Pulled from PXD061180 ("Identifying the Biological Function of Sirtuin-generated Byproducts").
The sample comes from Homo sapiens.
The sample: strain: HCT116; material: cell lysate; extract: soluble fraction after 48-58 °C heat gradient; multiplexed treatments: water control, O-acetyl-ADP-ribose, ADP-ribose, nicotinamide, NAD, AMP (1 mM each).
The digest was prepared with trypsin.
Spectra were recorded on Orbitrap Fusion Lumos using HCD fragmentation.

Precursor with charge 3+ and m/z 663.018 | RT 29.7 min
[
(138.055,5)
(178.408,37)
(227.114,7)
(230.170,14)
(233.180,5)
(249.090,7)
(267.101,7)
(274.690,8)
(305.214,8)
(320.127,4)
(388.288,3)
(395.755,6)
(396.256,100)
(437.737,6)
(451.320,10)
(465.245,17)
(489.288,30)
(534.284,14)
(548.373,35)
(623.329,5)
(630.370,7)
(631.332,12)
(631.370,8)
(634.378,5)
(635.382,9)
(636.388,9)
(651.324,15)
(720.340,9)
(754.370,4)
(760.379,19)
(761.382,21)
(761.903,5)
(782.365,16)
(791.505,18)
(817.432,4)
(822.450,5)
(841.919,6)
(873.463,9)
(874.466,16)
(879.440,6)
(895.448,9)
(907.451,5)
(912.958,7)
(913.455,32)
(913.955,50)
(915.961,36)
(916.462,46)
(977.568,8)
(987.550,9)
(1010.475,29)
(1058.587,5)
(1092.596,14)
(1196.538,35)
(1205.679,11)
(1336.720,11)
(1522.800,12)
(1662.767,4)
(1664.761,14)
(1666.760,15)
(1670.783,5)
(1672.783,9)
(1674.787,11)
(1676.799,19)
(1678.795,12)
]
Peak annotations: 451.320 y1+ | 548.373 y2+ | 274.690 y2++ | 791.505 y4+ | 396.256 y4++ | 977.568 y6+ | 489.288 y6++ | 1092.596 y7+ | 1205.679 y8+ | 1336.720 y9+ | 1522.800 y10+ | 761.903 y10++ | 465.245 b1+ | 651.324 b2+ | 782.365 b3+ | 895.448 b4+ | 1010.475 b5+ | 1196.538 b7+ | 720.340 b9++ | 623.329 a2+ | 754.370 a3+ | 305.214 intact tag
Top hit: (tmtpro)-C(cam)WMIDADSRPK(tmtpro) (99%)
Theoretical neutral mass: 1986.0312 Da | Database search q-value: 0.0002 | Residues the ladder does not order: A6-D7, S8-R9